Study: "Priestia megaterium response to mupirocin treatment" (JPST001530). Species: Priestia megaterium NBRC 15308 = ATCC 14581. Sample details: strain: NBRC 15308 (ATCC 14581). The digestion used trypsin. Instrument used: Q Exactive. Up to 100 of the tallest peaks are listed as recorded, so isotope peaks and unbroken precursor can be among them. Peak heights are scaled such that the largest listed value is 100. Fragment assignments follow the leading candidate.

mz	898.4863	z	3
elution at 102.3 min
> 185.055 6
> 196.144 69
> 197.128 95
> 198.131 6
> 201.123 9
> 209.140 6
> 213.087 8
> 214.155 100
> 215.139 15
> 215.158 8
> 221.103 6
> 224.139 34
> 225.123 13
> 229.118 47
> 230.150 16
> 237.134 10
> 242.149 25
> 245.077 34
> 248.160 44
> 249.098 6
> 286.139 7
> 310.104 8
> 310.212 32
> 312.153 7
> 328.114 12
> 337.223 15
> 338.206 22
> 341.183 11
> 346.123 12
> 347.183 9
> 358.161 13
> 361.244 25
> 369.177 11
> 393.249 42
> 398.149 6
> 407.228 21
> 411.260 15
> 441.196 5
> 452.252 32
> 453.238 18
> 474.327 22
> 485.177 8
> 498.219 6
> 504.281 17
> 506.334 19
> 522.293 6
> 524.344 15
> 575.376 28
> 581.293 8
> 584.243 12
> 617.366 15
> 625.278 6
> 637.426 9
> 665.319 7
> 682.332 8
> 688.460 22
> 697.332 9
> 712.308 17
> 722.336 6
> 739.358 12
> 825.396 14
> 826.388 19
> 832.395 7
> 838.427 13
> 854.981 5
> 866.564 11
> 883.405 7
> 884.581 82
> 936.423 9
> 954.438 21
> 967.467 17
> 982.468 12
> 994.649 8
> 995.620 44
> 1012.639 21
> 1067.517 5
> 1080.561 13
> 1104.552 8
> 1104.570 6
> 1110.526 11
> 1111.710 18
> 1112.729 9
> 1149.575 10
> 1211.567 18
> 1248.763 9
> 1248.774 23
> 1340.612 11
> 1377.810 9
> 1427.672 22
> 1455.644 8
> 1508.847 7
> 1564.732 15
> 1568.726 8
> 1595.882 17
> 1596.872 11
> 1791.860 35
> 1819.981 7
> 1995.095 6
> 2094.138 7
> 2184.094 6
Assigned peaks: 197.13 = internal-PV; 198.13 = internal-PV isotope; 201.12 = internal-LS; 209.14 = internal-HV-CO; 214.16 = a_2; 215.14 = internal-LT; 215.16 = a_2 isotope; 224.14 = b_2-H2O; 225.12 = b_2-NH3; 229.12 = internal-LD; 230.15 = y_2-H2O; 237.13 = internal-HV; 242.15 = b_2; 245.08 = internal-DE; 248.16 = y_2; 286.14 = internal-GVE; 310.21 = internal-PVL; 328.11 = internal-DET-H2O; 337.22 = b_3-H2O; 338.21 = b_3-NH3; 346.12 = internal-DET; 358.16 = internal-LDE; 361.24 = y_3; 398.15 = internal-MEH; 411.26 = internal-PVLT; 452.25 = b_4-H2O; 453.24 = b_4-NH3; 474.33 = y_4; 485.18 = internal-SMEH; 524.34 = internal-PVLTL; 575.38 = y_5; 581.29 = b_5-H2O; 637.43 = internal-PVLTLL; 688.46 = y_6; 739.36 = b_7-H2O; 832.40 = b_15-H2O²⁺; 838.43 = b_8-H2O; 854.98 = y_15²⁺; 866.56 = y_8-H2O; 884.58 = y_8; 967.47 = b_9-H2O; 995.62 = y_9-NH3; 1012.64 = y_9; 1080.56 = b_10-H2O; 1111.71 = y_10; 1248.76 = y_11; 1377.81 = y_12; 1427.67 = b_13-H2O; 1508.85 = y_13; 1564.73 = b_14-H2O; 1595.88 = y_14; 1596.87 = y_14 isotope; 1791.86 = b_16-H2O
Best candidate: QILDETGVELSMEHVQPVLTLLTK
Chance of being right: 99%
Runners-up: nothing close
Modifications: none
Elemental formula: C119H201N29O39S
Theoretical neutral mass: 2692.4357 Da
Share of listed intensity explained: 67%
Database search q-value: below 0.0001
Species: Priestia megaterium
Precursor neutral mass: 2692.437 Da
Order not shown by the fragments: Q1-I2, L3-E9, P17-V18, T23-K24